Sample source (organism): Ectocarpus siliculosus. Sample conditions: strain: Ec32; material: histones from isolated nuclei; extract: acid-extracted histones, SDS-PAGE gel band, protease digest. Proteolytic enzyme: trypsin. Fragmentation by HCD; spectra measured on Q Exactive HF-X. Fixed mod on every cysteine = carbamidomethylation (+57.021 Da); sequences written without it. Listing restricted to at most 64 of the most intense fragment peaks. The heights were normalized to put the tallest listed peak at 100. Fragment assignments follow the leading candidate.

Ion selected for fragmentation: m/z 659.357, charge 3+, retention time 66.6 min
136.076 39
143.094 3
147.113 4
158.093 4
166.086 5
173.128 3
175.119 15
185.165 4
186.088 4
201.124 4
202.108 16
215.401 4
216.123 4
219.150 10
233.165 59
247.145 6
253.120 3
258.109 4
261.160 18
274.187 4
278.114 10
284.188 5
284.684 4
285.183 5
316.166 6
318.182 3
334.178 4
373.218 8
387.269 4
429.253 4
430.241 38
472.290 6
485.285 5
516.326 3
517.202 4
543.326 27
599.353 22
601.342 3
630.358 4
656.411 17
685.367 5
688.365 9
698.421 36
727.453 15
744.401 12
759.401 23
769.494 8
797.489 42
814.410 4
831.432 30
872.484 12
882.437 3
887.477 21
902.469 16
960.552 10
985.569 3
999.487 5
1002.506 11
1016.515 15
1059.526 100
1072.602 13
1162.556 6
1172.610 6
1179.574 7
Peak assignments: 175.119 is y1 +R, 274.187 is y2 +V, 387.269 is y3 +L, 630.358 is y5 +NE, 744.401 is y6 +N, 831.432 is y7 +S, 902.469 is y8 +A, 1016.515 is y9 +N, 1179.574 is y10 +Y, 599.353 is b5, 698.421 is b6 +V, 797.489 is b7 +V, 960.552 is b8 +Y, 158.093 is y1-17, 814.410 is y7-17, 999.487 is y9-17, 1162.556 is y10-17, 769.494 is a7, 136.076 is imm(Y)
Hits: {"TRILDVVYNASNNELVR": "almost certain, 99%"}
PTMs: none | Chemical formula: C85H142N26O28 | Matched intensity: 35% | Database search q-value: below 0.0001 | Residues whose order the peaks leave open: T1-D5, N13-E14
Likely co-fragmented peptide: FLGDCALLGPTR [z=2] - 261.160 is b2, 318.182 is b3, 373.218 is y3, 430.241 is y4, 543.326 is y5, 656.411 is y6, 887.477 is y8, 1002.506 is y9, 1059.526 is y10, 1172.610 is y11